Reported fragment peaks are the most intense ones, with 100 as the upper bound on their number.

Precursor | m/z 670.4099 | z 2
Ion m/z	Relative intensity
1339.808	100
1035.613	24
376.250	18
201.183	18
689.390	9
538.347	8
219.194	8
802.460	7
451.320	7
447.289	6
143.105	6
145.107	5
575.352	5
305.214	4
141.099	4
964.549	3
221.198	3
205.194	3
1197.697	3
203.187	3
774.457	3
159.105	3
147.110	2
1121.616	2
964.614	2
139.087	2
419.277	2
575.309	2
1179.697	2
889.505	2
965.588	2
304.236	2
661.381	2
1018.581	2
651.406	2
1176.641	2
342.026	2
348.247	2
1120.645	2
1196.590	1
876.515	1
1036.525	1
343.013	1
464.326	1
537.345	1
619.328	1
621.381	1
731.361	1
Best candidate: [iTRAQ8plex]-AAQNISK[iTRAQ8plex] (high)
Formula: C44[13C]14H102N16[15N]2O17
Calculated mass: 1338.8081 Da
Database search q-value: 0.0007
Order not fixed by the main ion series: none
Fragment ions: [(305.214, "cleaved tag"), (376.250, "b1+"), (447.289, "b2+"), (451.320, "y1+"), (538.347, "y2+"), (575.352, "b3+"), (689.390, "b4+"), (802.460, "b5+"), (876.515, "y5-NH3+"), (889.505, "b6+")]

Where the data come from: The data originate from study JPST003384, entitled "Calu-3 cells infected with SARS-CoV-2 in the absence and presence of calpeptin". The sample comes from Homo sapiens. Cell lysate proteins digested and fractionated (apparently cation exchange, CEX fractions); 85 min LC gradient on a TripleTOF 5600. Conditions of this sample: strain: Calu-3; material: cells. Peptides were produced with trypsin as the protease. Acquisition instrument: TripleTOF 5600.